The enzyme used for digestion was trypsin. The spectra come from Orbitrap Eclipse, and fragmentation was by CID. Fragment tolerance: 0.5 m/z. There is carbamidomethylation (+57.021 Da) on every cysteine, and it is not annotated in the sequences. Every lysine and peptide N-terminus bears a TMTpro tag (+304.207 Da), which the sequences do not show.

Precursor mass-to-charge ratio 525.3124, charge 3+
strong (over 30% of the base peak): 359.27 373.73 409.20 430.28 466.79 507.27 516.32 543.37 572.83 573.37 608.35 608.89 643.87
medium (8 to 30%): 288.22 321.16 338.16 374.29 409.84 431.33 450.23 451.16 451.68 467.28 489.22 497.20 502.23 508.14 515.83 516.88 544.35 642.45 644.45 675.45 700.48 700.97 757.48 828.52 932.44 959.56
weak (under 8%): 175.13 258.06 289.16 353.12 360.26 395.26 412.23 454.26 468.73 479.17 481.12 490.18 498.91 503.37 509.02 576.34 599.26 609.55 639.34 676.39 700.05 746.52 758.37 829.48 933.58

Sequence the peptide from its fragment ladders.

Neutral precursor mass: 1572.915 Da, from m/z 525.3124 at charge 3+.

y series, read from the C-terminus, starting from water plus a proton (19.018):
y1 175.13: +156.11 = R
y2 288.22: +113.09 = L/I
y3 359.27: +71.05 = A
y4 430.28: +71.01 = A
y5 543.37: +113.09 = L/I
y6 642.45: +99.08 = V
y7 757.48: +115.03 = D
y8 828.52: +71.04 = A
What remains between the final y ion and the whole peptide (MH+)? 745.40 = a stretch that the mass alone does not identify

b ladder, starting at 1.007 for a proton, read from the N-terminus:
b ion 576.34: +575.33 = possibly D + R, after taking off the terminal +304.21
b ion 675.45: +99.11 = V
b ion 746.52: +71.07 = A
b ion 932.44: +185.92 = possibly W, or A + D, or E + G, or S + V

From these steps alone: <575.33>VAADVLAALR. L = Leu or Ile.

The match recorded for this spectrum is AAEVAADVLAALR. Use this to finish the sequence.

575.33 = (tmtpro)-AAE (calculated 575.324)
Total: 1572.916 Da calculated, 1572.915 Da from the precursor.

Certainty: high, 99%
Assignments:
y1 175.13
y2 288.22
y3 359.27
y4 430.28
y5 543.37
y6 642.45
y7 757.48
y8 828.52
y9++ 450.23
b3 576.34
b4 675.45
b5 746.52
b5++ 373.73
b6++ 409.20
b7 932.44
b7++ 466.79
b8++ 516.32
b9++ 572.83
b10++ 608.35
b11++ 643.87
b12++ 700.48
y4-H2O 412.23
b8-H2O++ 507.27
y3 iso1 360.26
y4 iso1 431.33
y5 iso1 544.35
b4 iso1 676.39
y7 iso1 758.37
y8 iso1 829.48
b7 iso1 933.58